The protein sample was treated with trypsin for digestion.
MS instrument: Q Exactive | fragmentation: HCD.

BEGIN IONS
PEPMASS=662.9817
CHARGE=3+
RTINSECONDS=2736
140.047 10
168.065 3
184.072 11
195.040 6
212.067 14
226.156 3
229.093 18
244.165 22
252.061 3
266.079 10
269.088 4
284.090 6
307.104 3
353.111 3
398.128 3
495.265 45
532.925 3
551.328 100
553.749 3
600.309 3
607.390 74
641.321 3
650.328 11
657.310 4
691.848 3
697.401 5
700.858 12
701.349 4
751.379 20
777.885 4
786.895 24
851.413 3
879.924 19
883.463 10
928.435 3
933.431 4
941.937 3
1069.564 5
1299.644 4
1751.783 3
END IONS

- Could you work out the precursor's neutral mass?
  1985.923 Da = 3 × (m/z − 1.00728).

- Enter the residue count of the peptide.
  Length: 19 residues.

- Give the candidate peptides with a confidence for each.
  NNGEATTTESVADHSTKPK
Probability: 0.99
Runners-up: none

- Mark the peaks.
  b2-NH3 = 212.067 | y2-H2O = 226.156 | b2 = 229.093 | y2 = 244.165 | b3-NH3 = 269.088 | b4-NH3 = 398.128 | y12-H2O(2+) = 641.321 | y12(2+) = 650.328 | parent-NH3(3+) = 657.310 | y13-H2O(2+) = 691.848 | y6 = 697.401 | y13(2+) = 700.858 | y14(2+) = 751.379 | y15-H2O(2+) = 777.885 | y15(2+) = 786.895 | y16(2+) = 851.413 | y17(2+) = 879.924 | y8 = 883.463 | y18-NH3(2+) = 928.435 | y10 = 1069.564 | y12 = 1299.644

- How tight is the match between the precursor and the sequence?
  Theoretical m/z 662.9836; mass error -2.9 ppm.